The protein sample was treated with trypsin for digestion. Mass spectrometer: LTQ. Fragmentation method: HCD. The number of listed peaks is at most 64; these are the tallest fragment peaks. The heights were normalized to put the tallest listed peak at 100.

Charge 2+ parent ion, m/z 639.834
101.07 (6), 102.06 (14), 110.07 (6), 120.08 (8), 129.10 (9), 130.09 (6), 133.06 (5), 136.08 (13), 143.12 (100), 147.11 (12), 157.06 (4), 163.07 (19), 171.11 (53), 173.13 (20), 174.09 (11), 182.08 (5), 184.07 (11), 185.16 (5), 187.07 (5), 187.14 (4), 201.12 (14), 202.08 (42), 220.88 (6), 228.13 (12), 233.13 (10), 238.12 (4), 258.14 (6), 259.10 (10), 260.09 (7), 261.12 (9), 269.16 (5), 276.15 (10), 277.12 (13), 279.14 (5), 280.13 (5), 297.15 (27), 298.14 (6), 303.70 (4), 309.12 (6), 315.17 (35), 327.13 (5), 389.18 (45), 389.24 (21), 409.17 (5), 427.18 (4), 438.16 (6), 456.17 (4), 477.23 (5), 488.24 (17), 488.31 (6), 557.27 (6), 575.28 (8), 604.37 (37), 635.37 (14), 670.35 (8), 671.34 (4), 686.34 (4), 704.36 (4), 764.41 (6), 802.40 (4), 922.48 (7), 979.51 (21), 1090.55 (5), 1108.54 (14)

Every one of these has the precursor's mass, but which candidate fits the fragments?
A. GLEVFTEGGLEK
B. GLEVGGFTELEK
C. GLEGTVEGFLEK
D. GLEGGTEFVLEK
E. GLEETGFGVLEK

Option D: GLEGGTEFVLEK. Series b and y, matched ions: 6 for A, 6 for B, 8 for C, 10 for D and 7 for E.

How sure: very strong, 99%
Assigned peaks: 102.06 imm. E; 120.08 imm. F; 129.10 y_1-H2O; 130.09 y_1-NH3; 143.12 a_2; 147.11 y_1; 171.11 b_2; 258.14 y_2-H2O; 276.15 y_2; 389.24 y_3; 477.23 int(TEFV); 488.31 y_4; 635.37 y_5; 764.41 y_6; 922.48 y_8; 979.51 y_9; 1090.55 y_10-H2O; 1108.54 y_10